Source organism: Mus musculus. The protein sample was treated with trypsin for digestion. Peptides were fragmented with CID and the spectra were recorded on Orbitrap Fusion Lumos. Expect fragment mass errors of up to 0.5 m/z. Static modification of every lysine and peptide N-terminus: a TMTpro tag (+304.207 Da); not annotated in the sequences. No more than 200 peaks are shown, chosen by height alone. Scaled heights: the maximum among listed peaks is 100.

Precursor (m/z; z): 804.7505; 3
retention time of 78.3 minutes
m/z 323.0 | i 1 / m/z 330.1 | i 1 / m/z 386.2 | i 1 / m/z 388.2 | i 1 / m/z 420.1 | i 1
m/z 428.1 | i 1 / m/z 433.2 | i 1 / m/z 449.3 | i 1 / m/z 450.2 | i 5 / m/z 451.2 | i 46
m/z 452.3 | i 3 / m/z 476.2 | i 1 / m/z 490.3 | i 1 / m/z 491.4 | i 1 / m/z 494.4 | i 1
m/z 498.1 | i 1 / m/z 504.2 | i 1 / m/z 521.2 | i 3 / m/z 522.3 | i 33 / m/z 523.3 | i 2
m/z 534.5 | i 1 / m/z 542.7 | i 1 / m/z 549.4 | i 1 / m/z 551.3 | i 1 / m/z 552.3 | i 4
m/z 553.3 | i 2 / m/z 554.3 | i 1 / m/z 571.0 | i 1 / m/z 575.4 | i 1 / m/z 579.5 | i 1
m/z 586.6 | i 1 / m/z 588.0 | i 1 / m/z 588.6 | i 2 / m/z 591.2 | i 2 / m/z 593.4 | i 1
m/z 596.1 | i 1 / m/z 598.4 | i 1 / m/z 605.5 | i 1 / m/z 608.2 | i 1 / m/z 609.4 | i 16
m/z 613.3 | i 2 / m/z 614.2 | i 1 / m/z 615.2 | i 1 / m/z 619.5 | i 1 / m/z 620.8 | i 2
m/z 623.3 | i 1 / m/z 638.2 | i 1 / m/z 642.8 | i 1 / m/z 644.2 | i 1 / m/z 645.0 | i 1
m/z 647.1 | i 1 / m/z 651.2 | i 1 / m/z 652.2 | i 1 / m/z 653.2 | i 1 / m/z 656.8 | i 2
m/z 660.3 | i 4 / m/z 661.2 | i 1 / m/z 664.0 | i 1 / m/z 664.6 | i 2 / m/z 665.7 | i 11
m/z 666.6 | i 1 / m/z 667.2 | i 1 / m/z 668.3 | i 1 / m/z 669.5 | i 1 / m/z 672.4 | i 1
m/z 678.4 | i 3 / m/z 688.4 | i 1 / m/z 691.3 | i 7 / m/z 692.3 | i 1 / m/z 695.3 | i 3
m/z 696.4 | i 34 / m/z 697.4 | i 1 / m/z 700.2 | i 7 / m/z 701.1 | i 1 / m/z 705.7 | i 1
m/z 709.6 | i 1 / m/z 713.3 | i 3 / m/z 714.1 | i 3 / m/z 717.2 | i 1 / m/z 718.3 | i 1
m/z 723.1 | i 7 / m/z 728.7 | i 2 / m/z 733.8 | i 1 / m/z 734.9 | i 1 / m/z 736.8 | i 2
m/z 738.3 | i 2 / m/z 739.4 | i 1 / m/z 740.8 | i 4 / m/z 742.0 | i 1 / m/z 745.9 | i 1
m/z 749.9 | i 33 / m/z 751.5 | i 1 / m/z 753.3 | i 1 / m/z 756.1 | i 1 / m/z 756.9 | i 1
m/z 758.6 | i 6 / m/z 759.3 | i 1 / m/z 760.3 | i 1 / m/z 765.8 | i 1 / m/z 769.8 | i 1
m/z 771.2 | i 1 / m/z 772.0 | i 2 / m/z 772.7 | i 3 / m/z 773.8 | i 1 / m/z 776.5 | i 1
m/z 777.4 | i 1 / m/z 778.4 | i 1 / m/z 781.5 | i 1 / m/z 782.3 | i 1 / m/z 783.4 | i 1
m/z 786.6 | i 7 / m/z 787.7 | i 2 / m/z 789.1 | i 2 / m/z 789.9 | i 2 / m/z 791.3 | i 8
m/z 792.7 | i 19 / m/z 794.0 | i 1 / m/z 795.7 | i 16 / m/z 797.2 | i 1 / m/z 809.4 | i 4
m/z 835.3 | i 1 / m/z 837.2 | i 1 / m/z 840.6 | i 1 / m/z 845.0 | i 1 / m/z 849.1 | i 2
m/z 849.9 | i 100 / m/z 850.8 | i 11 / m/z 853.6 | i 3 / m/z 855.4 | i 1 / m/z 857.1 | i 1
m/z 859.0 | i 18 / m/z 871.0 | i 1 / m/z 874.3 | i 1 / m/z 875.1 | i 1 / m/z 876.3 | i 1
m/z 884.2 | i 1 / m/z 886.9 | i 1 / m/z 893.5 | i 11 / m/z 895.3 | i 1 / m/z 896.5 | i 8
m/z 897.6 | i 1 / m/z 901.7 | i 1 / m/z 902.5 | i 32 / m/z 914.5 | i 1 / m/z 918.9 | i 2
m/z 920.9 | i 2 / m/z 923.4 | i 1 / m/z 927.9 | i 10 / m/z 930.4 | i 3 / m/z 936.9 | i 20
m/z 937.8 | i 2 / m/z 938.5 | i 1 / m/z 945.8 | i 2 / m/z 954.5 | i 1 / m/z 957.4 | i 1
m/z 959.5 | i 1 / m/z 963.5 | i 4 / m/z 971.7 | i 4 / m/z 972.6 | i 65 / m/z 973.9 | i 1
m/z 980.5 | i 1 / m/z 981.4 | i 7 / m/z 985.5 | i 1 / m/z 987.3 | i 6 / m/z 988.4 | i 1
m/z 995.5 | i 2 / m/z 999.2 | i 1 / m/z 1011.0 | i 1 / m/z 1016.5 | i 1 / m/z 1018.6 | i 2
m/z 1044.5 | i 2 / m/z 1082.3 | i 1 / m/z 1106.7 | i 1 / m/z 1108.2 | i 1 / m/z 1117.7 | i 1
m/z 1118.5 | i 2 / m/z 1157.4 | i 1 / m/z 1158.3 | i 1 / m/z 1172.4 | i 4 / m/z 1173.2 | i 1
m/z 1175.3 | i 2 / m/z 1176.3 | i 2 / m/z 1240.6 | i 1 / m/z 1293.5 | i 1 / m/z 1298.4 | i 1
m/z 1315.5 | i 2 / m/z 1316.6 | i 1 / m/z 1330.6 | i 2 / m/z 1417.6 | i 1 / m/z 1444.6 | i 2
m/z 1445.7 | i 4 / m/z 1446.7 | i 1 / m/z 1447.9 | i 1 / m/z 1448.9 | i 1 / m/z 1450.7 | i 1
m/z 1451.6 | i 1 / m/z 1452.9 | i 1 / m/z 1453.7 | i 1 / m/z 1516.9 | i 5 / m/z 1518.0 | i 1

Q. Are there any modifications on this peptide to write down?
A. Yes (oxidation on M2).

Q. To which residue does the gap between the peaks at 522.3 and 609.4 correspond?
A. Observed difference: 87.1. Matching residue: serine (S). Residue mass: 87.0.

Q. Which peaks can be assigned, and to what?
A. 451.2 (y1 +K), 522.3 (y2 +A), 609.4 (y3 +S), 696.4 (y4 +S), 896.5 (y6 +TV), 713.3 (y12^2), 987.3 (b5), 1044.5 (b6 +G), 1172.4 (b7 +Q), 1330.6 (b9 +GT), 665.7 (b9^2), 809.4 (b12^2 +SVT), 859.0 (b13^2 +V), 902.5 (b14^2 +S), 981.4 (b16^2 +SA), 678.4 (y4-18), 700.2 (b10-18^2), 749.9 (b11-18^2), 849.9 (b13-18^2), 893.5 (b14-18^2), 972.6 (b16-18^2), 452.3 (y1 M+1), 697.4 (y4 M+1), 897.6 (y6 M+1), 988.4 (b5 M+1), 1173.2 (b7 M+1)

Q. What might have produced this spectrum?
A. {"AM[+15.9949]DYWGQGTSVTVSSAK": 0.85, "AMDYW[+15.9949]GQGTSVTVSSAK": 0.10}
Positional isomers that this scan does not fully resolve.